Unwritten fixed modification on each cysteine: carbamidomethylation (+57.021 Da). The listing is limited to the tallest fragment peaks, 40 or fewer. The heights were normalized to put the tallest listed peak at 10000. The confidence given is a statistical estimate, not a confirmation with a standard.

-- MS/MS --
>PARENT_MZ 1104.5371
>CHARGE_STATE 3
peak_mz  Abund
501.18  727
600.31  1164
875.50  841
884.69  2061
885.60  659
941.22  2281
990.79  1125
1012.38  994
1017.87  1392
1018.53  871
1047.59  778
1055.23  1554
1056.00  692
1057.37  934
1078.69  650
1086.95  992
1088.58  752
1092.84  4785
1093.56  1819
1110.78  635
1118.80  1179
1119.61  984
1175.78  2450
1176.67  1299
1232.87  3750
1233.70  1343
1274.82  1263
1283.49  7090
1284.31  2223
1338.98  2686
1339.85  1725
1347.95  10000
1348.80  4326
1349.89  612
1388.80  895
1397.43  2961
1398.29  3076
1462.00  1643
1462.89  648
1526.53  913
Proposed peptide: EMEEVETNLQEVIFDHLHATAFQGTPLGR [confident]
Modified residues: none
Molecular formula: C145H223N39O48S
Mass error: -1.0 ppm
Explained intensity: 57%
Bond coverage: 14 of 28
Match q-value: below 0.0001
Neutral mass: 3310.589 Da
Residues whose order the peaks leave open: E1-M2, L9-Q10, F14-A19, T20-A21, F22-Q23, G24-R29
Peak identities: 501.18 is b(4)-H2O, 600.31 is y(6), 875.50 is y(8), 884.69 is y(16)^2+, 941.22 is y(17)^2+, 990.79 is y(18)^2+, 1017.87 is y(27)^3+, 1047.59 is y(10), 1055.23 is y(19)^2+, 1057.37 is b(9)-H2O, 1088.58 is b(18)-H2O^2+, 1118.80 is y(11) or y(20)^2+, 1175.78 is y(21)^2+, 1232.87 is y(22)^2+, 1283.49 is y(23)^2+, 1347.95 is y(24)^2+, 1397.43 is y(25)^2+, 1462.00 is y(26)^2+, 1526.53 is y(27)^2+

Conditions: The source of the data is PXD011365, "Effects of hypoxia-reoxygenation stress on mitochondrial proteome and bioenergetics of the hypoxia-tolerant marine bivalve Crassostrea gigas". Source species: Magallana gigas. Recorded for this sample: material: gill mitochondria; extract: phosphoprotein-enriched mitochondrial proteins. Peptides were produced with trypsin as the protease. MS2 resolution: low (0.5 m/z tolerance).